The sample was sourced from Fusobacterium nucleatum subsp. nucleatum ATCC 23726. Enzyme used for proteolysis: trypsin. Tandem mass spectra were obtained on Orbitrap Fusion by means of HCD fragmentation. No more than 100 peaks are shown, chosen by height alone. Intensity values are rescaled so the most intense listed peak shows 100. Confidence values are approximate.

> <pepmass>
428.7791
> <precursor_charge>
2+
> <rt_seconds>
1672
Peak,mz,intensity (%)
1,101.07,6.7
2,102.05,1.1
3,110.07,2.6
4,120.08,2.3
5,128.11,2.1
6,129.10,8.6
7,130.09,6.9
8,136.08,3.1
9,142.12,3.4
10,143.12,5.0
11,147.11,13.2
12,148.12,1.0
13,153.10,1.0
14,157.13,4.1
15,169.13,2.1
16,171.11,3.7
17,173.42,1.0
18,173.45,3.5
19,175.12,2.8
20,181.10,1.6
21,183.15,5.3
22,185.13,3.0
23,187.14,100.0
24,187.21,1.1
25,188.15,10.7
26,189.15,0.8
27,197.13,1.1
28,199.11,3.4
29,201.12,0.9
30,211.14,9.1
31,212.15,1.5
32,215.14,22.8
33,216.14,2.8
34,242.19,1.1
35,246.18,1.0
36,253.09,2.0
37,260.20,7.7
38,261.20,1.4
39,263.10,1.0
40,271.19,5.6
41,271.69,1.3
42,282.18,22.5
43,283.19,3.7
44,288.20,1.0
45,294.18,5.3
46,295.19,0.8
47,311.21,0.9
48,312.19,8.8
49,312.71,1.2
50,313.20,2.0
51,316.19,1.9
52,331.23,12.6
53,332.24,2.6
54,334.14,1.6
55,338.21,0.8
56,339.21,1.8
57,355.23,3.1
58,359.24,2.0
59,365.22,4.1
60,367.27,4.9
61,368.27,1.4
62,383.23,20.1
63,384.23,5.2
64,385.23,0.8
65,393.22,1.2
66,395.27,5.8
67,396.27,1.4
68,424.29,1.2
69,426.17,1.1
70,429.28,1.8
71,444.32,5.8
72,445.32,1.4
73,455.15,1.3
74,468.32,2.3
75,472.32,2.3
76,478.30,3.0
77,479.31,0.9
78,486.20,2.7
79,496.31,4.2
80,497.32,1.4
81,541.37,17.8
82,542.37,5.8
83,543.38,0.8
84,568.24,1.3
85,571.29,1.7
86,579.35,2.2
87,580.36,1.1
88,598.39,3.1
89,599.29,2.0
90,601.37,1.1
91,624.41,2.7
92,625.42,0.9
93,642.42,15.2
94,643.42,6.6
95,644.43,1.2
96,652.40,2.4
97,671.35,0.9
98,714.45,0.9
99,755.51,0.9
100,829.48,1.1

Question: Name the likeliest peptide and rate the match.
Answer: TLTPLAIK [very strong]

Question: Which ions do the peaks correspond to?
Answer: 129.10 = y1-H2O+, 130.09 = y1-NH3+, 147.11 = y1+, 148.12 = y1+ M+1, 157.13 = LA-CO internal, 171.11 = TP-CO internal, 181.10 = TP-H2O internal, 183.15 = PL-CO internal, 185.13 = LA internal, 187.14 = a2+, 188.15 = a2+ M+1, 189.15 = a2+ M+2, 197.13 = b2-H2O+, 199.11 = TP internal, 211.14 = PL internal, 212.15 = PL internal M+1, 215.14 = b2+, 216.14 = b2+ M+1, 242.19 = y2-H2O+, 260.20 = y2+, 261.20 = y2+ M+1, 271.19 = y5++, 271.69 = y5++ M+1, 282.18 = PLA internal, 283.19 = PLA internal M+1, 294.18 = LTP-H2O internal, 295.19 = LTP-H2O internal M+1, 312.19 = LTP internal, 312.71 = y6-H2O++, 313.20 = LTP internal M+1, 316.19 = b3+, 331.23 = y3+, 332.24 = y3+ M+1, 383.23 = TPLA internal, 384.23 = TPLA internal M+1, 395.27 = PLAI internal, 396.27 = PLAI internal M+1, 444.32 = y4+, 445.32 = y4+ M+1, 541.37 = y5+, 542.37 = y5+ M+1, 543.38 = y5+ M+2, 579.35 = b6-H2O+, 624.41 = y6-H2O+, 625.42 = y6-H2O+ M+1, 642.42 = y6+, 643.42 = y6+ M+1, 644.43 = y6+ M+2, 755.51 = y7+

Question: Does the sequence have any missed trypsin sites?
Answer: Count: 0.

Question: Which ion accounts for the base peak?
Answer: The annotation at m/z 187.14 is a2+, which stands for the first 2 residues (TL), charge 1+, minus CO.